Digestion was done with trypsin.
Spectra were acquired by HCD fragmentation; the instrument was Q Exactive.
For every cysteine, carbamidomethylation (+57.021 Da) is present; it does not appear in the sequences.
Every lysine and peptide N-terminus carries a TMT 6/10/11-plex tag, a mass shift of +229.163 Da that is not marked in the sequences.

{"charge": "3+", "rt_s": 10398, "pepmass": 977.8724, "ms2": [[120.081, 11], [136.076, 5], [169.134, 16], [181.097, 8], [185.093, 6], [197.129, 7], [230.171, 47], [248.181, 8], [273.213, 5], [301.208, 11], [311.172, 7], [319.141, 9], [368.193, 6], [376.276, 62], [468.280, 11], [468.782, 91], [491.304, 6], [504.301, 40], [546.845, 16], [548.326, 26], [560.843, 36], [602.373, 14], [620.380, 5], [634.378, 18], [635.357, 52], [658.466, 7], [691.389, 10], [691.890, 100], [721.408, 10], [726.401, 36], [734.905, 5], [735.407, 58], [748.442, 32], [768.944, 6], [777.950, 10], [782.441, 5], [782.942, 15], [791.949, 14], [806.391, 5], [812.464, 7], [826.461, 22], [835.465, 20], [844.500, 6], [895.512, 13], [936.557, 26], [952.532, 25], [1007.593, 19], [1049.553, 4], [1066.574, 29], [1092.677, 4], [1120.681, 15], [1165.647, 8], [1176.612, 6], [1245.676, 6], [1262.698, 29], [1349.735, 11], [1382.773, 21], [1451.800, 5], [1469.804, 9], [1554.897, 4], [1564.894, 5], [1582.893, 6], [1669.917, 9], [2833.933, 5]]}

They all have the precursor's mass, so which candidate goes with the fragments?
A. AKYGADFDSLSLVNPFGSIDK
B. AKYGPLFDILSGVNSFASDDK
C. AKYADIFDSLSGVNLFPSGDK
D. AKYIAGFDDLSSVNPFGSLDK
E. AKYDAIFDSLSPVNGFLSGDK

E, namely AKYDAIFDSLSPVNGFLSGDK. b and y ions matched in the spectrum: 6 for A, 4 for B, 21 for C, 6 for D and 28 for E.

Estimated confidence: confident, 99%
What each peak is: 120.08 = F immonium, 136.08 = Y immonium, 169.13 = internal-PV-CO, 185.09 = internal-SP, 197.13 = internal-PV, 230.17 = tag ion, 273.21 = a1, 301.21 = b1, 311.17 = internal-PVN, 319.14 = internal-NGF, 368.19 = internal-PVNG, 376.28 = y1, 468.78 = b4++, 491.30 = y2, 504.30 = b5++, 548.33 = y3, 560.84 = b6++, 634.38 = b7++, 635.36 = y4, 658.47 = b2, 691.89 = b8++, 726.40 = b9-H2O++, 735.41 = b9++, 748.44 = y5, 782.94 = b10-H2O++, 791.95 = b10++, 826.46 = b11-H2O++, 835.47 = b11++, 895.51 = y6, 936.56 = b4, 952.53 = y7, 1007.59 = b5, 1049.55 = y8-NH3, 1066.57 = y8, 1092.68 = a6, 1120.68 = b6, 1165.65 = y9, 1245.68 = y10-NH3, 1262.70 = y10, 1349.74 = y11, 1382.77 = b8, 1451.80 = b9-H2O, 1469.80 = b9, 1554.90 = a10, 1564.89 = b10-H2O, 1582.89 = b10, 1669.92 = b11